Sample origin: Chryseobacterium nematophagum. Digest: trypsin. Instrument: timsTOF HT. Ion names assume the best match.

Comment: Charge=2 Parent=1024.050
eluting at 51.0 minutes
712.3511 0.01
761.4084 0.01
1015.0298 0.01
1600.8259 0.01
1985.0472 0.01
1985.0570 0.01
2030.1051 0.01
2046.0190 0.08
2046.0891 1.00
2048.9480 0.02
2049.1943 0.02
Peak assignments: 712.3511 b7-H2O, 761.4084 y7, 1015.0298 precursor-H2O^2+, 1600.8259 y15-H2O
Shortlist:
1. VTVEATEKSDILESLLN[+0.9840]GK (0.50)
2. something else (0.50)